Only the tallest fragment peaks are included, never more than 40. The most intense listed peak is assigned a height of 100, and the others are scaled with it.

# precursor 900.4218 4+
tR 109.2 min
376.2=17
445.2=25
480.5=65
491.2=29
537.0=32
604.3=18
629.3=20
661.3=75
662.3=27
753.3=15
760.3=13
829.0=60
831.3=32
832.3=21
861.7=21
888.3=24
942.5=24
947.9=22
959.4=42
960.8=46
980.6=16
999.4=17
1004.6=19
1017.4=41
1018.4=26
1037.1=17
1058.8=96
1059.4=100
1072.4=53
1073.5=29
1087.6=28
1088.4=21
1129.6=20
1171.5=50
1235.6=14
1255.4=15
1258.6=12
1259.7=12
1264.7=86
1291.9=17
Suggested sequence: [TMT6plex]-NTPSMQALGES[Phospho]PESSSSELLNLGEGLGLDSNR (confidence 0.70); or [TMT6plex]-NTPSMQALGESPESSSS[Phospho]ELLNLGEGLGLDSNR (confidence 0.05); or [TMT6plex]-NTPSMQALGESPESSS[Phospho]SELLNLGEGLGLDSNR (confidence 0.05); or [TMT6plex]-NTPSMQALGESPES[Phospho]SSSELLNLGEGLGLDSNR (confidence 0.05)
The doubt is over which residue is modified.
Measured neutral mass: 3597.658 Da
Explained peaks, taking the likeliest candidate: 376.2 = y(3); 491.2 = y(4); 604.3 = y(5); 661.3 = y(6); 831.3 = y(8); 1017.4 = y(10); 1087.6 = y(21) 2+; 1171.5 = y(22) 2+; 1235.6 = y(23) 2+; 445.2 = b(2); 629.3 = b(4); 760.3 = b(5); 888.3 = b(6); 959.4 = b(7); 1072.4 = b(8); 1258.6 = b(10); 1291.9 = b(22) 2+; 999.4 = y(10)-H2O; 947.9 = b(16)-H2O 2+; 662.3 = y(6) isotope; 832.3 = y(8) isotope; 1018.4 = y(10) isotope; 1073.5 = b(8) isotope

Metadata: Species of origin: Homo sapiens. Recorded for this sample: strain: HEK293T; material: cells; extract: phosphopeptide enrichment (Fe-NTA); fraction: 5. Cleaved with trypsin. Tandem mass spectra were obtained on Orbitrap Fusion Lumos by means of CID fragmentation. MS2 resolution: low (0.5 m/z tolerance).